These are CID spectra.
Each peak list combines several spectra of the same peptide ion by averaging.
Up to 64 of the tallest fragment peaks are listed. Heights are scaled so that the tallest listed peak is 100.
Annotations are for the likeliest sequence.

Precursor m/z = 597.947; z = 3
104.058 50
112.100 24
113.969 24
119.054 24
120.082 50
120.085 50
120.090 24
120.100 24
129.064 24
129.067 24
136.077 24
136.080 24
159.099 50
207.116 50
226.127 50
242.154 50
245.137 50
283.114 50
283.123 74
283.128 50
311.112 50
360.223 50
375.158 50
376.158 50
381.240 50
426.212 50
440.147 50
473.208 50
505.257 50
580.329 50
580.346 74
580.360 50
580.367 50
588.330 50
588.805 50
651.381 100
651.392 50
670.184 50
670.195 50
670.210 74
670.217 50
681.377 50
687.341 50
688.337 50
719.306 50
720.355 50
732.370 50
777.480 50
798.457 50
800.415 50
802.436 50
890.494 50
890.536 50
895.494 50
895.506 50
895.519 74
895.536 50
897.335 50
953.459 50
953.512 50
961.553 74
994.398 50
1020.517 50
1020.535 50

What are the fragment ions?
120.082 immonium F
136.077 immonium Y
283.114 a2
311.112 b2
440.147 b3
580.346 y5
651.381 y6
670.195 b5
732.370 y13-H2O++
798.457 y7
895.506 y8
897.335 b7
994.398 b8

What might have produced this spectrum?
M(+15.99)YEDDINPFAAFSKK
Assignment confidence: 0.99
Next best: none